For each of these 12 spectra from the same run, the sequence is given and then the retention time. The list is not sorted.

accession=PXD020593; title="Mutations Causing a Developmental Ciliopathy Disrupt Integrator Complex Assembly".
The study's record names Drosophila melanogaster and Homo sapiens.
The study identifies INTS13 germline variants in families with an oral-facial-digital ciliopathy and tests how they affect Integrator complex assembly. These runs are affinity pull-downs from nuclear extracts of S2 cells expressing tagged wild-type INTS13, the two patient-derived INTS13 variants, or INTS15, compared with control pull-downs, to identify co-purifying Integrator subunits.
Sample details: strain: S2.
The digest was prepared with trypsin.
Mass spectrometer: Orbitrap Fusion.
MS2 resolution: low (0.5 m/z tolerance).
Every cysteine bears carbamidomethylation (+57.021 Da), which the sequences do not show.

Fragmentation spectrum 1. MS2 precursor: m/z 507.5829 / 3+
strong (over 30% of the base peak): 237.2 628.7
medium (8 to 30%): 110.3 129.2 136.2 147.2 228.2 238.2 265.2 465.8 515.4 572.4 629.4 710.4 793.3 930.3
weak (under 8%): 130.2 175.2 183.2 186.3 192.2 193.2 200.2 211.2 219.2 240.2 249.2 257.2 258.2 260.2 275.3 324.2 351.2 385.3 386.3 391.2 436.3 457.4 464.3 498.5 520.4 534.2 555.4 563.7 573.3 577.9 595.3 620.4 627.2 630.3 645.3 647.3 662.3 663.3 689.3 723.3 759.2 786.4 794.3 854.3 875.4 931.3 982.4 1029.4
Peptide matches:
  TYLNVHMQMQQK (0.99)
Assignments:
147.2  y1
275.3  y2
534.2  y4
662.3  y5
793.3  y6
930.3  y7
465.8  y7^2
1029.4  y8
515.4  y8^2
572.4  y9^2
628.7  y10^2
710.4  y11^2
265.2  b2
645.3  y5-NH3
237.2  a2
136.2  imm(Y)
794.3  y6 isotope
931.3  y7 isotope
tR = 16.5 min

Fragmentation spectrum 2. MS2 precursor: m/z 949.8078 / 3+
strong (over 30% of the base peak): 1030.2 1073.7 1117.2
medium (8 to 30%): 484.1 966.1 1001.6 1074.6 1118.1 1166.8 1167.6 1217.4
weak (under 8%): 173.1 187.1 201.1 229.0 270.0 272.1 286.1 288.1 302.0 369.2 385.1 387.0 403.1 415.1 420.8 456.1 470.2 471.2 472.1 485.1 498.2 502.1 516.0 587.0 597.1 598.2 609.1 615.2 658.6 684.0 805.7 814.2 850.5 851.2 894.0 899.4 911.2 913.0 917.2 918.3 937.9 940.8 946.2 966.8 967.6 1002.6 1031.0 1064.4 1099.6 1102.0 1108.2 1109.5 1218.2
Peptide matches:
  LDGETVSSGAGSSGGGVLSSSGSAPTTLRPR (0.99)
Assignments:
272.1  y2
850.5  y18^2
894.0  y19^2
966.1  y21^2
1001.6  y22^2
1030.2  y23^2
1073.7  y24^2
1117.2  y25^2
1166.8  y26^2
1217.4  y27^2
229.0  b2
286.1  b3
415.1  b4
516.0  b5
615.2  b6
917.2  b10
498.2  b5-H2O
899.4  b10-H2O
201.1  a2
918.3  b10 isotope
tR = 20.1 min

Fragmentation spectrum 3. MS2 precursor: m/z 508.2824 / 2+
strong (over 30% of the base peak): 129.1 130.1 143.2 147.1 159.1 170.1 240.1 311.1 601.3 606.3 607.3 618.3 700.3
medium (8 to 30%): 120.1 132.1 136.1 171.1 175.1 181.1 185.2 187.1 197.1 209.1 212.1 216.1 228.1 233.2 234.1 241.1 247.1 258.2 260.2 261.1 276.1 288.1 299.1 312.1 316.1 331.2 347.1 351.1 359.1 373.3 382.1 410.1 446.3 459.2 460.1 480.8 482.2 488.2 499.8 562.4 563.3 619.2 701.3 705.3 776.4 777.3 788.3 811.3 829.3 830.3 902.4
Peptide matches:
  [Gln->pyro-Glu]-QQAVFQAIK (0.98)
Assignments:
147.1  y1
260.2  y2
331.2  y3
459.2  y4
606.3  y5
705.3  y6
776.4  y7
240.1  b2
311.1  b3
129.1  y1-H2O
212.1  a2
120.1  imm(F)
607.3  y5 isotope
777.3  y7 isotope
tR = 25.8 min

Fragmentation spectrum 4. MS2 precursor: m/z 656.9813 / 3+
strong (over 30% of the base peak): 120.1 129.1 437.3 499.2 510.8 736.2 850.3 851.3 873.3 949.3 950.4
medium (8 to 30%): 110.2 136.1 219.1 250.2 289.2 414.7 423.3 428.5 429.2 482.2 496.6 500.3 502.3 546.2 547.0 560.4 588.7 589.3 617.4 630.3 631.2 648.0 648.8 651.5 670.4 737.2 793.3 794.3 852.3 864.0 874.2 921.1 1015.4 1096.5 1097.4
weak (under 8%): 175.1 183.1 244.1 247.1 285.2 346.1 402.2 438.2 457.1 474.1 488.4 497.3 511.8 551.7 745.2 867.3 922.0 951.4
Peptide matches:
  KDDDVYHFVGYMPIGGR (0.99)
Assignments:
175.1  y1
289.2  y3
402.2  y4
499.2  y5
250.2  y5^2
630.3  y6
793.3  y7
850.3  y8
949.3  y9
1096.5  y10
617.4  y11^2
921.1  y16^2
244.1  b2
474.1  b4
736.2  b6
873.3  b7
437.3  b7^2
510.8  b8^2
560.4  b9^2
588.7  b10^2
670.4  b11^2
482.2  y5-NH3
457.1  b4-NH3
120.1  imm(F)
136.1  imm(Y)
500.3  y5 isotope
631.2  y6 isotope
737.2  b6 isotope
794.3  y7 isotope
851.3  y8 isotope
874.2  b7 isotope
950.4  y9 isotope
tR = 24.7 min

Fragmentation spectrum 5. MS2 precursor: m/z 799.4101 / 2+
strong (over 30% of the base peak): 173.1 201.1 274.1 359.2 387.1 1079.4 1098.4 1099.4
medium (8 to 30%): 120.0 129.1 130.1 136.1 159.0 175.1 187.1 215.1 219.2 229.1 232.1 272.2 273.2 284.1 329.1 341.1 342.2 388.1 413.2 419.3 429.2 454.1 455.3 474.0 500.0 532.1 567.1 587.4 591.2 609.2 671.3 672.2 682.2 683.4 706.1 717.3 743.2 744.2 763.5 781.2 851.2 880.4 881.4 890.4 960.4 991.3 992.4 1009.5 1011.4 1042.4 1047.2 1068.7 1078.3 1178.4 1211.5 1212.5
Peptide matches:
  SADIISMVVDIYGSK (0.99)
Assignments:
454.1  y4
567.1  y5
682.2  y6
781.2  y7
880.4  y8
1011.4  y9
1098.4  y10
1211.5  y11
159.0  b2
274.1  b3
387.1  b4
359.2  a4
136.1  imm(Y)
388.1  b4 isotope
881.4  y8 isotope
1099.4  y10 isotope
1212.5  y11 isotope
tR = 36.3 min

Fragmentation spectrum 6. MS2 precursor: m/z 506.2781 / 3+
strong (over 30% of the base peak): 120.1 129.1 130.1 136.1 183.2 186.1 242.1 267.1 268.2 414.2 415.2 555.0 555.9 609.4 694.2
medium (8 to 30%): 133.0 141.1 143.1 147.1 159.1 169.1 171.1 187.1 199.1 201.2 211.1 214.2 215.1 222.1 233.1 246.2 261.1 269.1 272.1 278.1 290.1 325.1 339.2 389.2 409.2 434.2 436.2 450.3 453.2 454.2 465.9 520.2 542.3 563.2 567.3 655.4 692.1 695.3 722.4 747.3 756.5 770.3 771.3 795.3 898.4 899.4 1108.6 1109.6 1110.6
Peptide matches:
  KPLNVGLTMEWTK (0.99)
Assignments:
147.1  y1
434.2  y3
563.2  y4
694.2  y5
795.3  y6
339.2  b3
453.2  b4
609.4  b6
722.4  b7
542.3  b10^2
129.1  y1-H2O
436.2  b4-NH3
159.1  imm(W)
695.3  y5 isotope
tR = 22.6 min

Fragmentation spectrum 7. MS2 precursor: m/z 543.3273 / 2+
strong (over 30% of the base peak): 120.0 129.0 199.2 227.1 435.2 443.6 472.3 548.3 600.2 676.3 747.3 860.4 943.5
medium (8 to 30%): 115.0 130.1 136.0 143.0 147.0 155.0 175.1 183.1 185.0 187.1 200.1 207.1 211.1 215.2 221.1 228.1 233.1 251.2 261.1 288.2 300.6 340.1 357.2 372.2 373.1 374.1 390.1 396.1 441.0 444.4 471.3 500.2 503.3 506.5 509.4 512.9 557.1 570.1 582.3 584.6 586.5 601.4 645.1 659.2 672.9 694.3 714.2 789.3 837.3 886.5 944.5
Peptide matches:
  AAGPLQIFLR (0.99)
Assignments:
175.1  y1
288.2  y2
435.2  y3
548.3  y4
676.3  y5
789.3  y6
886.5  y7
443.6  y7^2
943.5  y8
472.3  y8^2
143.0  b2
115.0  a2
120.0  imm(F)
944.5  y8 isotope
tR = 29.2 min

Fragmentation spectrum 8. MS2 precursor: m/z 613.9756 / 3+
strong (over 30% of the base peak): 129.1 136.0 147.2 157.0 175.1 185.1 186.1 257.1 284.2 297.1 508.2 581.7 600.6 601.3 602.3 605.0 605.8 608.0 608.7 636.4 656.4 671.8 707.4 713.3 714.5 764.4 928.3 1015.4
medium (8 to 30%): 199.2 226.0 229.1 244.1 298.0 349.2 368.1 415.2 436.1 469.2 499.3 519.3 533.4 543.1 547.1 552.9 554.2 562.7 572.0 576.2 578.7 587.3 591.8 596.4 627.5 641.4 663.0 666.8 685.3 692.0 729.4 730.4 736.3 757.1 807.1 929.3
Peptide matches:
  LAQNAAAGGASGGGTIQMHK (0.99)
Assignments:
147.2  y1
284.2  y2
415.2  y3
543.1  y4
656.4  y5
928.3  y9
1015.4  y10
508.2  y10^2
601.3  y13^2
636.4  y14^2
671.8  y15^2
707.4  y16^2
764.4  y17^2
552.9  y18^3
185.1  b2
713.3  b17^2
129.1  y1-H2O
499.3  y10-H2O^2
591.8  y13-H2O^2
627.5  y14-H2O^2
663.0  y15-H2O^2
736.3  b9-H2O
533.4  b14-H2O^2
608.0  parent-H2O^3
929.3  y9 isotope
tR = 12.5 min

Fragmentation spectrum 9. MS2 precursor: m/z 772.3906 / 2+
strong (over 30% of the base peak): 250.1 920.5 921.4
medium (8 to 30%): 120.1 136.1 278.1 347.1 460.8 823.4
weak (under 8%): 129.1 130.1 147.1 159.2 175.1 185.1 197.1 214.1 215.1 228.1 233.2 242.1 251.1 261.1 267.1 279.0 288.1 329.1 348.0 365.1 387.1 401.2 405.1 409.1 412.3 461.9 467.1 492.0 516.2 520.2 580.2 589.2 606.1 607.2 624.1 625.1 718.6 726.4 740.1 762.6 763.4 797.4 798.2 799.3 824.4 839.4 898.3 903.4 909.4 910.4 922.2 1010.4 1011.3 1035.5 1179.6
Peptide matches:
  NYSGSDPPPIDLIR (0.99)
Assignments:
175.1  y1
288.1  y2
401.2  y3
516.2  y4
726.4  y6
823.4  y7
920.5  y8
460.8  y8^2
1035.5  y9
1179.6  y11
278.1  b2
365.1  b3
624.1  b6
903.4  y8-NH3
261.1  b2-NH3
347.1  b3-H2O
405.1  b4-NH3
492.0  b5-NH3
606.1  b6-H2O
607.2  b6-NH3
898.3  b9-NH3
1010.4  b10-H2O
1011.3  b10-NH3
250.1  a2
136.1  imm(Y)
824.4  y7 isotope
921.4  y8 isotope
tR = 25.0 min

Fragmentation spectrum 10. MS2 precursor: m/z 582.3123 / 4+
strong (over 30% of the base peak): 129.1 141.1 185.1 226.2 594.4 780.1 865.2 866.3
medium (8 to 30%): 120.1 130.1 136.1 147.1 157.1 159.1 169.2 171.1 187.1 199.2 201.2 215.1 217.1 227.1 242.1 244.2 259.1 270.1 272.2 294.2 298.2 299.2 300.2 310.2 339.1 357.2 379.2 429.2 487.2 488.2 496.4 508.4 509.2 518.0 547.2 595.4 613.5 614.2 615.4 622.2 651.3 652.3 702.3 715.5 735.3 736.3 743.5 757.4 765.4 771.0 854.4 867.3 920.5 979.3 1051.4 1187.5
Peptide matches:
  GSVIIQGLEEIPVHSKDDVYK (0.99)
Assignments:
147.1  y1
310.2  y2
854.4  y7
496.4  y8^2
1187.5  y10
594.4  y10^2
715.5  y12^2
780.1  y13^2
865.2  y15^2
757.4  y20^3
244.2  b3
357.2  b4
129.1  y1-H2O
622.2  y5-NH3
226.2  b3-H2O
136.1  imm(Y)
tR = 24.5 min

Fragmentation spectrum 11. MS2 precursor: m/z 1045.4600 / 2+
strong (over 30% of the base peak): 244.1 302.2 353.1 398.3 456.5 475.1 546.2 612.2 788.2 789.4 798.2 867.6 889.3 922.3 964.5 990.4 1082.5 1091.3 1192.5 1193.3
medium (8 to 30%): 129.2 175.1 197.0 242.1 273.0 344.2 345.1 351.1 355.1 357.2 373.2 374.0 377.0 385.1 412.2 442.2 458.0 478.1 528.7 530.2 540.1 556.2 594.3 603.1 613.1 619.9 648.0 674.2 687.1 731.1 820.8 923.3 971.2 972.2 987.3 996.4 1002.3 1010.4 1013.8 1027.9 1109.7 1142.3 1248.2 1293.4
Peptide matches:
  MSTASSTMTTTTTGGGAAGNER (0.99)
Assignments:
175.1  y1
475.1  y4
546.2  y5
674.2  y7
731.1  y8
788.2  y9
889.3  y10
990.4  y11
1091.3  y12
1192.5  y13
1293.4  y14
478.1  b5
1193.3  y13 isotope
tR = 13.5 min

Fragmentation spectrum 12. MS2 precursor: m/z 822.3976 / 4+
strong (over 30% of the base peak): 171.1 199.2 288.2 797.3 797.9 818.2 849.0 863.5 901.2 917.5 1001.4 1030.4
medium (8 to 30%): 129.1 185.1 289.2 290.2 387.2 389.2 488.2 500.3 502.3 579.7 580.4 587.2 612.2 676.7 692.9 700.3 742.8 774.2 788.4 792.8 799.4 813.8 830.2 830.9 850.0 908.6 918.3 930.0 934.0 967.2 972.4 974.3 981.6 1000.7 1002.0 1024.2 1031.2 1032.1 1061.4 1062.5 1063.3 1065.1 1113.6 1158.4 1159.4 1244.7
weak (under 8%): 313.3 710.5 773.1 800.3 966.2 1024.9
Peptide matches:
  TPSSDVLVFDYTKHPSKPEPSGECQPDLR (0.99)
Assignments:
288.2  y2
500.3  y4
788.4  y6
974.3  y8
692.9  y12^2
849.0  y15^2
612.2  y16^3
981.6  y17^2
1244.7  y21^2
830.2  y21^3
863.5  y22^3
901.2  y23^3
934.0  y24^3
1001.4  y26^3
1030.4  y27^3
199.2  b2
488.2  b5
587.2  b6
700.3  b7
799.4  b8
1000.7  b18^2
1065.1  b19^2
710.5  b19^3
930.0  b25^3
908.6  y16-H2O^2
966.2  y25-H2O^3
171.1  a2
742.8  y19^3 or b20^3
917.5  y7 or y16^2
972.4  y25^3 or y17-H2O^2
1113.6  b20^2 or y19^2
818.2  parent-H2O^4
tR = 20.3 min